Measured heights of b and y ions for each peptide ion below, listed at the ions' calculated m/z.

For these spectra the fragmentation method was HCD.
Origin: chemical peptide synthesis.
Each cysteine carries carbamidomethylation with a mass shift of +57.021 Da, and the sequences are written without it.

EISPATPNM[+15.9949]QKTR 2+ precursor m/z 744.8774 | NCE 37
175.119  13 "y1"
243.134  25 "b2"
276.167  13 "y2"
330.166  5 "b3"
397.203  5 "y6++"
404.262  7 "y3"
445.729  43 "y7++"
496.253  25 "y8++"
531.772  3 "y9++"
532.320  10 "y4"
580.298  26 "y10++"
623.814  8 "y11++"
679.356  5 "y5"
793.398  10 "y6"
890.451  100 "y7"
991.499  23 "y8"
1062.536  16 "y9"
1159.589  21 "y10"
1246.621  10 "y11"

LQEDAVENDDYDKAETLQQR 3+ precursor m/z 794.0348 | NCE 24
242.150  43 "b2"
303.178  1 "y2"
371.193  8 "b3"
431.236  2 "y3"
486.219  4 "b4"
487.275  2 "y8++"
544.320  2 "y4"
557.257  4 "b5"
626.320  2 "y10++"
645.368  4 "y5"
656.325  4 "b6"
683.833  2 "y11++"
741.347  2 "y12++"
774.410  4 "y6"
785.368  1 "b7"
798.368  11 "y13++"
845.448  5 "y7"
862.890  31 "y14++"
912.424  22 "y15++"
947.943  16 "y16++"
973.543  2 "y8"
1005.456  28 "y17++"
1069.977  100 "y18++"
1134.007  3 "y19++"

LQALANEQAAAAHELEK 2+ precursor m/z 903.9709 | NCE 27
147.113  6 "y1"
242.150  58 "b2"
276.155  8 "y2"
313.187  100 "b3"
389.239  15 "y3"
426.271  19 "b4"
497.308  10 "b5"
518.282  15 "y4"
611.351  6 "b6"
655.341  33 "y5"
691.339  12 "y13++"
726.378  25 "y6"
740.394  10 "b7"
747.881  27 "y14++"
766.397  2 "b15++"
783.400  71 "y15++"
797.415  33 "y7"
830.918  6 "b16++"
847.429  12 "y16++"
868.452  38 "y8"
939.489  52 "y9"
1010.527  4 "b10"
1067.548  35 "y10"
1081.564  2 "b11"
1196.591  33 "y11"
1310.634  79 "y12"
1381.671  81 "y13"
1418.702  6 "b14"
1494.755  25 "y14"
1531.786  6 "b15"
1565.792  33 "y15"
1660.829  2 "b16"

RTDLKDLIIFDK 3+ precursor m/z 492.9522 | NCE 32
147.113  16 "y1"
258.156  1 "b2"
262.140  24 "y2"
307.685  2 "b5++"
365.198  34 "b6++"
373.183  100 "b3"
409.208  35 "y3"
421.740  26 "b7++"
478.282  8 "b8++"
486.267  33 "b4"
496.295  8 "y8++"
522.292  38 "y4"
534.824  2 "b9++"
552.837  10 "y9++"
614.362  16 "b5"
635.376  21 "y5"
665.872  2 "b11++"
729.389  15 "b6"
748.460  11 "y6"
842.473  6 "b7"
863.487  24 "y7"
955.557  3 "b8"
991.582  2 "y8"

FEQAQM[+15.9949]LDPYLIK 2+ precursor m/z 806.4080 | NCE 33
147.113  22 "y1"
260.197  25 "y2"
277.118  29 "b2"
373.281  16 "y3"
405.177  30 "b3"
476.214  11 "b4"
536.344  4 "y4"
604.273  5 "b5"
633.397  100 "y5"
748.424  18 "y6"
751.308  3 "b6"
861.508  14 "y7"
864.392  2 "b7"
979.419  4 "b8"
1008.543  14 "y8"
1136.602  8 "y9"
1207.639  12 "y10"
1239.535  2 "b10"
1335.698  3 "y11"

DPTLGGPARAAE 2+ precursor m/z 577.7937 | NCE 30
148.060  5 "y1"
213.087  9 "b2"
219.098  2 "y2"
314.135  31 "b3"
421.230  2 "y9++"
427.219  7 "b4"
433.230  1 "b9++"
446.236  2 "y4"
468.749  2 "b10++"
471.754  1 "y10++"
484.240  7 "b5"
504.267  2 "b11++"
520.280  6 "y11++"
541.262  4 "b6"
614.326  12 "y6"
671.347  23 "y7"
728.369  100 "y8"
841.453  25 "y9"
865.453  1 "b9"
936.490  1 "b10"
942.500  13 "y10"
1007.527  2 "b11"

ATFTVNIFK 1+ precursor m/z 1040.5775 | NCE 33
147.113  26 "y1"
173.092  20 "b2"
294.181  87 "y2"
320.160  21 "b3"
421.208  95 "b4"
520.277  30 "b5"
521.308  100 "y4"
620.377  30 "y5"
634.320  46 "b6"
747.404  41 "b7"
868.493  25 "y7"

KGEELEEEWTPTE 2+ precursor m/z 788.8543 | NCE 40
148.060  18 "y1"
186.124  3 "b2"
249.108  87 "y2"
315.166  8 "b3"
346.161  100 "y3"
408.193  2 "b7++"
444.209  9 "b4"
447.209  7 "y4"
557.293  10 "b5"
686.336  9 "b6"
815.378  9 "b7"
944.421  11 "b8"
1130.500  2 "b9"
1231.548  2 "b10"

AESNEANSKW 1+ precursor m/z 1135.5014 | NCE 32
201.087  39 "b2"
333.192  69 "y2"
402.162  100 "b4"
420.224  30 "y3"
531.205  90 "b5"
534.267  89 "y4"
602.242  43 "b6"
605.304  60 "y5"
734.347  32 "y6"
803.317  34 "b8"
935.422  40 "y8"

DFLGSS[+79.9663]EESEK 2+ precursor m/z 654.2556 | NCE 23
147.113  6 "y1"
263.103  100 "b2"
276.155  2 "y2"
363.187  12 "y3"
376.187  32 "b3"
433.208  6 "b4"
492.230  6 "y4"
523.208  85 "y9++"
596.742  13 "y10++"
621.273  4 "y5"
875.303  16 "y7"
932.324  95 "y8"
945.324  3 "b8"
1045.409  58 "y9"